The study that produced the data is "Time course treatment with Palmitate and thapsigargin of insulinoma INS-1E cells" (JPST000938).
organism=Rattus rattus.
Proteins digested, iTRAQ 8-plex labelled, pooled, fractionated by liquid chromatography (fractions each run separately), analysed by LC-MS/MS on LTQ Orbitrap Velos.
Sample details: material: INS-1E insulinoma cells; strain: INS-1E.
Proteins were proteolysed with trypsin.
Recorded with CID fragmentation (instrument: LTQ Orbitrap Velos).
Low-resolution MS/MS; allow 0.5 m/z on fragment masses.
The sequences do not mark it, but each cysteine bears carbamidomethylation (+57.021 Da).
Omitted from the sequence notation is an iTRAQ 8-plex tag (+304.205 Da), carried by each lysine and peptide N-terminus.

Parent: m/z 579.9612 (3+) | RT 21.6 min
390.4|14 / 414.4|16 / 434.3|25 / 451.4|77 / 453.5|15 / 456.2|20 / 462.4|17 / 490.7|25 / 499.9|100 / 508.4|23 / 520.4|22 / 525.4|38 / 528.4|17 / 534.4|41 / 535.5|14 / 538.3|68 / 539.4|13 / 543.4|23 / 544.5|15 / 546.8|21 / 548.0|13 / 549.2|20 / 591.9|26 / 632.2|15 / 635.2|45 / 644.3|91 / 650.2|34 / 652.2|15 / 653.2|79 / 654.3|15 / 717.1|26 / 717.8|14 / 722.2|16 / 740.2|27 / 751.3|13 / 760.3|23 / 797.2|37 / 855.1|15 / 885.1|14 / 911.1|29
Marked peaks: 451.4 y1; 538.3 y2; 653.2 y3; 740.2 y4; 414.4 y5++; 650.2 b3; 797.2 b4; 456.2 b5++; 499.9 b6++; 543.4 b7++; 644.3 b9++; 722.2 y4-H2O; 632.2 b3-H2O; 534.4 b7-H2O++; 591.9 b8-H2O++; 434.3 b1 or y1-NH3; 635.2 b9-H2O++ or y3-H2O; 539.4 y2 13C; 654.3 y3 13C
ID: EESFNSSDSK
Estimated probability: 99%
Formula: C59[13C]14H116N18[15N]2O28; Theoretical neutral mass: 1736.8678 Da; Mass error: -3.5 ppm; Matched intensity: 66%; Backbone bonds with an ion: 7 of 9; Order not fixed by the main ion series: E1-S3